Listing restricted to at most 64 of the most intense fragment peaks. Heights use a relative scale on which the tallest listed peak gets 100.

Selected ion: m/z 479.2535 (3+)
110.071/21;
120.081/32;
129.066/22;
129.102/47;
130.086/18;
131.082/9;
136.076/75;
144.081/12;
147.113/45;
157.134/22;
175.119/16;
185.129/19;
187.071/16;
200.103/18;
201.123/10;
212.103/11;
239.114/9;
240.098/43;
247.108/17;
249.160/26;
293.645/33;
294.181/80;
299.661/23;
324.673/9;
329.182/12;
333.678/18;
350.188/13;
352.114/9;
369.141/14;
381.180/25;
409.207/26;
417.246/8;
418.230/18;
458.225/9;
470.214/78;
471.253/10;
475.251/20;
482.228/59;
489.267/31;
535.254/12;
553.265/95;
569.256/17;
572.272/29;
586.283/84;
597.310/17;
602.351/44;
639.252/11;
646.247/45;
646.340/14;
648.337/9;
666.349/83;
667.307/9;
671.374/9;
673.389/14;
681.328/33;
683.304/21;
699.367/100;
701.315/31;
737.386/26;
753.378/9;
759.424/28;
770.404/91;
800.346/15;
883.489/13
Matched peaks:
147.113 y1
381.180 y3
482.228 y4
553.265 y5
666.349 y6
333.678 y6^2+
737.386 y7
329.182 b3
458.225 b4
586.283 b5
293.645 b5^2+
699.367 b6
350.188 b6^2+
770.404 b7
883.489 b8
129.102 y1-H2O
130.086 y1-NH3
418.230 y4-CH4SO
489.267 y5-CH4SO
535.254 y5-H2O
602.351 y6-CH4SO
648.337 y6-H2O
324.673 y6-H2O^2+
673.389 y7-CH4SO
569.256 b5-NH3
753.378 b7-NH3
671.374 a6
157.134 internal LA-CO
185.129 internal LA
Call: KAEEQLALATSM(ox)K
Probability correct: 99%
Modifications: oxidation on M12; Elemental formula: C60H106N16O22S; Calculated monoisotopic mass: 1434.7388 Da; Explained intensity: 53%; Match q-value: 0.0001; From protein: Neutrophil cytosol factor 2 (NCF2, P19878); Observed mass: 1434.739 Da

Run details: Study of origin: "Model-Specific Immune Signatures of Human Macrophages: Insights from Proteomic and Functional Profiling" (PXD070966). The sample was taken from Homo sapiens. Protein digestion was performed with trypsin. Fragmentation: HCD; instrument: Orbitrap Exploris 480.